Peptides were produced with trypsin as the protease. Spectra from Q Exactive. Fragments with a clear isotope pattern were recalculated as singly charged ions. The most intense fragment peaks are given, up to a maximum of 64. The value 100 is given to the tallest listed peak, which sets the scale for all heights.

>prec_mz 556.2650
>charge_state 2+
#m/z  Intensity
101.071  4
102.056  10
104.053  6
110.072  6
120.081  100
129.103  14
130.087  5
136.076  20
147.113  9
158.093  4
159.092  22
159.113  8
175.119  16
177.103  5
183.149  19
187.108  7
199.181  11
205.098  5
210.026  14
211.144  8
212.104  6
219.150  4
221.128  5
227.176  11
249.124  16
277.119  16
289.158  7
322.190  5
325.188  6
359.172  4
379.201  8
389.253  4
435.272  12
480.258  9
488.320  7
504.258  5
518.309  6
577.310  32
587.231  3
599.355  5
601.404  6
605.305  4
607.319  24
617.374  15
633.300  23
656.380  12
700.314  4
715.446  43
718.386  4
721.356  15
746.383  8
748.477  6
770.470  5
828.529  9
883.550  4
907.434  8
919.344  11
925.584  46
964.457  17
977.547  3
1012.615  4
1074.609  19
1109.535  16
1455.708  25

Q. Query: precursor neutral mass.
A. Multiplying (m/z − 1.00728) by 2 gives a neutral mass of 1110.515 Da.

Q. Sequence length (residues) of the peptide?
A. A total of 9 residues.

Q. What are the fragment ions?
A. 147.113 y(1) | 379.201 y(3) | 721.356 y(6) | 907.434 y(7) | 964.457 y(8) | 205.098 b(2) | 129.103 y(1)-H2O | 130.087 y(1)-NH3 | 177.103 a(2) | 104.053 imm. M | 120.081 imm. F | 159.092 imm. W

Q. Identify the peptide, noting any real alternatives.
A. FGWNDITMK (high, 99%)

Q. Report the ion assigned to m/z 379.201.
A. The peak at m/z 379.201 is the ion y(3), which here means the last 3 residues (TMK), charge 1+.

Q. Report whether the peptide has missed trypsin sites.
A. Missed cleavages: none.

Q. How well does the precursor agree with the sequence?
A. Theoretical m/z = 556.2657, thus error = -1.2 ppm.